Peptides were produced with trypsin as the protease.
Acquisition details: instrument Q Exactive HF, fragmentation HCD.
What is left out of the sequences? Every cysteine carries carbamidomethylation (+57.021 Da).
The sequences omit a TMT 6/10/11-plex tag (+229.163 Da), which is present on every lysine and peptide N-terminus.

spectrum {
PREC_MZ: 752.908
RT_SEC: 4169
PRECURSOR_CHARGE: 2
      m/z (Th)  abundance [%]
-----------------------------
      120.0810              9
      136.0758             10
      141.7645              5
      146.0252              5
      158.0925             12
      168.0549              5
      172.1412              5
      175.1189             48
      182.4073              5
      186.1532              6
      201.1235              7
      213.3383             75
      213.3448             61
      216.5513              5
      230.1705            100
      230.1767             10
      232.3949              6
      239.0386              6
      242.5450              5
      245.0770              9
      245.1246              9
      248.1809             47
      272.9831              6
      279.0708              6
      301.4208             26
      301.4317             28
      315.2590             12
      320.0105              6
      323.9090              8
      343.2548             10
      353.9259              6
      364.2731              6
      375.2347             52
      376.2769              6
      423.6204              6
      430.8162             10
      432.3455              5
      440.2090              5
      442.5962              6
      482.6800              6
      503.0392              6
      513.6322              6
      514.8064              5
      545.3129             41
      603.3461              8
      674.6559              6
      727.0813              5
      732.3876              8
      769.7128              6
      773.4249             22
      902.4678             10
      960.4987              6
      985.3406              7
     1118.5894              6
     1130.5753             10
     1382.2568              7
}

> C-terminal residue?
R (arginine).

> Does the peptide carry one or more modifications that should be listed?
No modifications to list.

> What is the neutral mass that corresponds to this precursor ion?
1503.801 Da, where the mass equals 2 times (m/z − 1.00728).

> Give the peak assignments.
m/z 175.12: y1+
m/z 375.23: y3+
m/z 603.35: y5+
m/z 732.39: y6+
m/z 960.50: y8+
m/z 343.25: b1+
m/z 545.31: b3+
m/z 773.42: b5+
m/z 902.47: b6+
m/z 1130.58: b8+
m/z 158.09: y1-NH3+
m/z 245.12: y2-NH3+
m/z 315.26: a1+
m/z 230.17: intact tag

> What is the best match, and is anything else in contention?
LSDIDELDLSR 99%

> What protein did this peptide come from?
Leucine-rich repeat-containing protein 18 (Lrrc18, Q9CQ07), residues 49 to 59.